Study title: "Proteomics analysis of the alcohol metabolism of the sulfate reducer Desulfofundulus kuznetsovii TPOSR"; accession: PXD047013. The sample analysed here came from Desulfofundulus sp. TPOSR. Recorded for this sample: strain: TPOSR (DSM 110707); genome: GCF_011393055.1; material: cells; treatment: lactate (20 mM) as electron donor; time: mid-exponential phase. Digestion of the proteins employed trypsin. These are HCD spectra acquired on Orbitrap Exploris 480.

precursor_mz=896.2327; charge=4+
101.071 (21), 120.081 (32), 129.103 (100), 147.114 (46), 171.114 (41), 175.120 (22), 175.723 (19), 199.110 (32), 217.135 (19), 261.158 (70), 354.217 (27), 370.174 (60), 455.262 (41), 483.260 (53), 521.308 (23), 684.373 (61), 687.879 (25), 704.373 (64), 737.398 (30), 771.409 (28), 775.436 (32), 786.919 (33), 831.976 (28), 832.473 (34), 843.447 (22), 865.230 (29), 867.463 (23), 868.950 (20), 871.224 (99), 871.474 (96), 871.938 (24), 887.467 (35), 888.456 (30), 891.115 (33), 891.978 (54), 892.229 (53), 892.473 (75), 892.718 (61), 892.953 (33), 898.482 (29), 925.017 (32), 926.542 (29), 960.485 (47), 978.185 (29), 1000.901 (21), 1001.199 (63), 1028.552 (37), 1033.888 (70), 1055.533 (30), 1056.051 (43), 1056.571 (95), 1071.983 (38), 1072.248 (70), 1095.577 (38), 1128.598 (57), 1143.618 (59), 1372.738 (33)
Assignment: TPGNIVAIRPMKDGVIADFDVTQSMIKYFINK
Estimated confidence: 90%
Theoretical neutral mass: 3580.8786 Da | Precursor error: +6.4 ppm | Intensity explained: 58% | Bonds covered: 14 of 31 | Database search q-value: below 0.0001 | Source protein: Cell shape-determining protein MreB (mreB, A0A1M6FJQ7) | Observed mass: 3580.902 Da
Explained peaks:
101.071 21 immonium Q
120.081 32 immonium F
129.103 100 y1-H2O
147.114 46 y1
171.114 41 a2
175.120 22 n/a
175.723 19 n/a
199.110 32 b2
217.135 19 n/a
261.158 70 y2
354.217 27 n/a
370.174 60 b4
455.262 41 a5
483.260 53 b5
521.308 23 y4
684.373 61 y5
687.879 25 n/a
704.373 64 b20(3+)
737.398 30 b21(3+)
771.409 28 n/a
775.436 32 b15(2+)
786.919 33 n/a
831.976 28 b16(2+)
832.473 34 b16(2+)+i
843.447 22 n/a
865.230 29 n/a
867.463 23 y14(2+)
868.950 20 n/a
871.224 99 n/a
871.474 96 n/a
871.938 24 n/a
887.467 35 y23(3+)
888.456 30 n/a
891.115 33 n/a
891.978 54 prec-NH3(4+)
892.229 53 prec-NH3(4+)+i
892.473 75 prec-NH3(4+)+2i
892.718 61 prec-NH3(4+)+3i
892.953 33 n/a
898.482 29 n/a
925.017 32 b18(2+)
926.542 29 n/a
960.485 47 y16(2+)
978.185 29 n/a
1000.901 21 n/a
1001.199 63 n/a
1028.552 37 n/a
1033.888 70 y27(3+)
1055.533 30 n/a
1056.051 43 b20(2+)
1056.571 95 n/a
1071.983 38 n/a
1072.248 70 n/a
1095.577 38 n/a
1128.598 57 y30(3+)
1143.618 59 y9
1372.738 33 y11